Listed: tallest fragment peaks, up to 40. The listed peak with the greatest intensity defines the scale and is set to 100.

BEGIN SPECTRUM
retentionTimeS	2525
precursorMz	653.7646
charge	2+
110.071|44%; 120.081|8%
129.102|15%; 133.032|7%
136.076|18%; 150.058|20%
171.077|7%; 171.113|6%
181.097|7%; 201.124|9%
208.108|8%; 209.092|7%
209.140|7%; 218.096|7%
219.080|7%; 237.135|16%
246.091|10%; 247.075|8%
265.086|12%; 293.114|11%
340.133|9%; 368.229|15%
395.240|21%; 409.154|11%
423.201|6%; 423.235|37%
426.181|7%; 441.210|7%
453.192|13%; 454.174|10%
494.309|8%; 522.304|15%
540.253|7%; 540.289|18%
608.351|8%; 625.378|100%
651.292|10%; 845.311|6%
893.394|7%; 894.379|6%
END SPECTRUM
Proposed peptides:
1. QPMNPTQNMDM | about even, 60%
Observed mass: 1305.515 Da
Assigned peaks: 150.058 y(1), 265.086 y(2), 247.075 y(2)-18, 208.108 b(2)-18, 209.092 b(2)-17, 340.133 b(3)-17, 453.192 b(4)-18, 454.174 b(4)-17, 651.292 b(6)-18, 893.394 b(8)-18, 894.379 b(8)-17

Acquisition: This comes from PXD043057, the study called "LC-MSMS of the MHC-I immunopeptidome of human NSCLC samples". The sample material stems from Homo sapiens. Sample details: material: lung tumor tissue; clinical group: non-small cell lung carcinoma; extract: MHC class I immunoprecipitation (W6/32), eluted peptides. Was there a digestion step? No, the peptides were measured without protease treatment. Recorded on orbitrap.